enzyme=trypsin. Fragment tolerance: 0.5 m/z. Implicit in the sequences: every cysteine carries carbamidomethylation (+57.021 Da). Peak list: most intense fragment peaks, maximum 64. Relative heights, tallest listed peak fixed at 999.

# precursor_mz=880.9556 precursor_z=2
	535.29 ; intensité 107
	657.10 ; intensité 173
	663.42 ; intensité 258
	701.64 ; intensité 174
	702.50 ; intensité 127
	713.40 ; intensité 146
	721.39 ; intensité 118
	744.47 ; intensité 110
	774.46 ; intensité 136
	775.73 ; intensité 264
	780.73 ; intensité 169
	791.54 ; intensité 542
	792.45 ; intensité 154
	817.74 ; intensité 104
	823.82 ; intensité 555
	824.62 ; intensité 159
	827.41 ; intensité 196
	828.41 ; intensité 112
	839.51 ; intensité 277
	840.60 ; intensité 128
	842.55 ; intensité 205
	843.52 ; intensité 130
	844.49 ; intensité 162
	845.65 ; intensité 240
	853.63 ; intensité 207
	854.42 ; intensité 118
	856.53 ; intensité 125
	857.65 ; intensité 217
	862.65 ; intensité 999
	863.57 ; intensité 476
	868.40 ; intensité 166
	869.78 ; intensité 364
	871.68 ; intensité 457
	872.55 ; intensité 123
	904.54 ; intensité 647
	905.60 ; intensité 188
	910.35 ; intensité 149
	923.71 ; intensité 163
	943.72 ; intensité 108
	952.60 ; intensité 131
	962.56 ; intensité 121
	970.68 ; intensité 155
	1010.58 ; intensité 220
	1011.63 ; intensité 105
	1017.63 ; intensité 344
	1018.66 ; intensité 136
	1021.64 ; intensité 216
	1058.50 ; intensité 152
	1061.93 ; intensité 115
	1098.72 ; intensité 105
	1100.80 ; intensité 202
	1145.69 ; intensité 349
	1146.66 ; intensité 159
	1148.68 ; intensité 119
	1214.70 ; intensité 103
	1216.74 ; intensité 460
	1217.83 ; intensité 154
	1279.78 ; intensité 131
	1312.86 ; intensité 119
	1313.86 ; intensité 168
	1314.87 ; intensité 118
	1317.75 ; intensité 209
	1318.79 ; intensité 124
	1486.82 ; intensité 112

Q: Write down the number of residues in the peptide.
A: Residue count: 16.

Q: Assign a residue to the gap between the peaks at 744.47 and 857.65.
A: The two peaks differ by 113.18; this matches leucine or isoleucine (L/I), residue mass 113.08.

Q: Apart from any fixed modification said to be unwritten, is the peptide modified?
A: None to report.

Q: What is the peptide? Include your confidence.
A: LGSWTAQILQQEMGAK
Chance of being right: 0.99
Runners-up: n/a

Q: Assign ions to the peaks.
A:
ion	m/z
y5	535.29
y6	663.42
y7	791.54
y8	904.54
y9	1017.63
y10	1145.69
y11	1216.74
y12	1317.75
b7	744.47
b8	857.65
b9	970.68
b10	1098.72
b13	1486.82
y7-NH3	774.46
b8-H2O	839.51
b9-H2O	952.60
precursor-H2O++	871.68
y7 isotope	792.45
b8-H2O isotope	840.60
y8 isotope	905.60
y9 isotope	1018.66
y10 isotope	1146.66
y11 isotope	1217.83
y12 isotope	1318.79

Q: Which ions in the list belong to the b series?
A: b7, b8, b9, b10 and b13.

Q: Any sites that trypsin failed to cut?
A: There are none.

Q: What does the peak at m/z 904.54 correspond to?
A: For m/z 904.54, the assignment is y8: the last 8 residues (LQQEMGAK), charge 1+.

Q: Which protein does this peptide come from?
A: Glutamate dehydrogenase (gdh, Q7XXT3), residues 251 to 266.